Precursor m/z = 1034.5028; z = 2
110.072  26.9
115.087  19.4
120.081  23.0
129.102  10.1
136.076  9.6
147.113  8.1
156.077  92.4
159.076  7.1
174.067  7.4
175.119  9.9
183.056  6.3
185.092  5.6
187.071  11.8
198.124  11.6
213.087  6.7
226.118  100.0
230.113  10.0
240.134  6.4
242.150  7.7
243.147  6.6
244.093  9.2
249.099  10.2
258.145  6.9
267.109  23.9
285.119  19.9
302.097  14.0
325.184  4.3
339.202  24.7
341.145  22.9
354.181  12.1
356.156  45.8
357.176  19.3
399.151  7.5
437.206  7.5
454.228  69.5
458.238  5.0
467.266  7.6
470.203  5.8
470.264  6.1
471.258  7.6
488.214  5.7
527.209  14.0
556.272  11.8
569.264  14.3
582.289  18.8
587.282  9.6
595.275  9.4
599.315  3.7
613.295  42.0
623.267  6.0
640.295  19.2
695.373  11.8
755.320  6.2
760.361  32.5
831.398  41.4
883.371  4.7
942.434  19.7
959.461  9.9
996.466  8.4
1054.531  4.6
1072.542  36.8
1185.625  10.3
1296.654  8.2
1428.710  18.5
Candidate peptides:
1. GEDPQLDQILQAFGTVAEH (near certain, 99%)
Elemental formula: C90H138N24O32
Error: +0.1 ppm
Intensity explained: 82%
Bonds covered: 16 of 18
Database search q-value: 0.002
Precursor neutral mass: 2066.991 Da
Interpreted peaks:
110.072  26.9 (immonium H)
115.087  19.4 (?)
120.081  23.0 (immonium F)
129.102  10.1 (?)
136.076  9.6 (?)
147.113  8.1 (?)
156.077  92.4 (y1)
159.076  7.1 (a2)
174.067  7.4 (?)
175.119  9.9 (?)
183.056  6.3 (?)
185.092  5.6 (internal-DP-CO)
187.071  11.8 (b2)
198.124  11.6 (internal-PQ-CO)
213.087  6.7 (internal-DP)
226.118  100.0 (internal-PQ)
230.113  10.0 (?)
240.134  6.4 (internal-GTV-H2O)
242.150  7.7 (internal-QL)
243.147  6.6 (?)
244.093  9.2 (internal-DQ)
249.099  10.2 (?)
258.145  6.9 (internal-GTV)
267.109  23.9 (y2-H2O)
285.119  19.9 (y2)
302.097  14.0 (b3)
325.184  4.3 (?)
339.202  24.7 (internal-PQL)
341.145  22.9 (internal-DPQ)
354.181  12.1 (?)
356.156  45.8 (y3)
357.176  19.3 (internal-QLD)
399.151  7.5 (b4)
437.206  7.5 (?)
454.228  69.5 (internal-DPQL)
458.238  5.0 (?)
467.266  7.6 (?)
470.203  5.8 (?)
470.264  6.1 (internal-LDQI)
471.258  7.6 (?)
488.214  5.7 (?)
527.209  14.0 (b5)
556.272  11.8 (y5)
569.264  14.3 (?)
582.289  18.8 (internal-PQLDQ)
587.282  9.6 (?)
595.275  9.4 (?)
599.315  3.7 (?)
613.295  42.0 (y6)
623.267  6.0 (b6-NH3)
640.295  19.2 (b6)
695.373  11.8 (internal-PQLDQI)
755.320  6.2 (b7)
760.361  32.5 (y7)
831.398  41.4 (y8)
883.371  4.7 (b8)
942.434  19.7 (y9-NH3)
959.461  9.9 (y9)
996.466  8.4 (b9)
1054.531  4.6 (y10-H2O)
1072.542  36.8 (y10)
1185.625  10.3 (y11)
1296.654  8.2 (y12-NH3)
1428.710  18.5 (y13)

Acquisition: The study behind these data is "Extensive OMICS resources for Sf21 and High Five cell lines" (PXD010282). Species in the dataset: Spodoptera frugiperda and Trichoplusia ni. Sample conditions: strain: Sf21; material: cells; extract: tryptic peptides, high pH reversed-phase prefractionated; method: MaxQuant Andromeda peak list, HCD FTMS. Proteolytic enzyme: trypsin. Charge deconvolution was applied to those fragments whose charge was readable.